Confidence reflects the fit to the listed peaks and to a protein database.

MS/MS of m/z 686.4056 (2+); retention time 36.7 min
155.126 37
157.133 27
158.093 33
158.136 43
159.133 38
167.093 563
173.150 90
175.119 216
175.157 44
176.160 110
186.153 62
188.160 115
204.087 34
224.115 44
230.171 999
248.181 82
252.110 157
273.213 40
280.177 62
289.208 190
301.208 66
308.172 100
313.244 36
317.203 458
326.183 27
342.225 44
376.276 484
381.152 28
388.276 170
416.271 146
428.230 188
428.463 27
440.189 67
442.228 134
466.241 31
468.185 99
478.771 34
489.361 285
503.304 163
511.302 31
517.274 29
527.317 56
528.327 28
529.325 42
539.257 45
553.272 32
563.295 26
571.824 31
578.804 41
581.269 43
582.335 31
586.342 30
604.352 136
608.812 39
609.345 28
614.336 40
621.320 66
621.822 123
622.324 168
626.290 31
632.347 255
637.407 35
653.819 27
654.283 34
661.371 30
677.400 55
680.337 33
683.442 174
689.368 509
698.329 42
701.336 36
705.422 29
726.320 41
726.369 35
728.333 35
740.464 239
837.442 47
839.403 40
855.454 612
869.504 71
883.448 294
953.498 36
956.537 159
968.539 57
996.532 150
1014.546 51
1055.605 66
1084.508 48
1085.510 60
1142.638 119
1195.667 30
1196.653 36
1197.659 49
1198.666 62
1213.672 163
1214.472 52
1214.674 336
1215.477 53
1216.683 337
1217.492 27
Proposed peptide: (+229.16)-SVSEGH(+57.02)LK(+229.16)
Confidence: strong
Next best: nothing close
Theoretical neutral mass: 1370.7924 Da
Intensity explained: 54%
Bond coverage: 7 of 7
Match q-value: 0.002
Protein's organism: Mus musculus
Precursor neutral mass: 1370.797 Da
Order taken from the database: none
What each peak is:
230.17  tag ion
855.45  a6
689.37  b5
376.28  y1
317.20  b1
883.45  b6
489.36  y2
632.35  b4
740.46  y4
289.21  a1
683.44  y3
388.28  a2
503.30  b3
956.54  y6
996.53  b7
416.27  b2
604.35  a4
442.23  b6++
468.19  internal SEGH(+57.02)
869.50  y5
1055.61  y7
968.54  a7
677.40  precursor-H2O++
614.34  b4-H2O
478.77  y6++
661.37  a5
381.15  internal EGH(+57.02)

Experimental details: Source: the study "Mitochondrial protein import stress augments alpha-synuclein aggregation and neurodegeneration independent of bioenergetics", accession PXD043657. The analysed material came from Mus musculus. Recorded for this sample: material: spinal cord, Triton X-100 insoluble fraction; extract: 0.5% Triton X-100 insoluble fraction. The enzyme used for digestion was trypsin. Instrument | Orbitrap Fusion Lumos.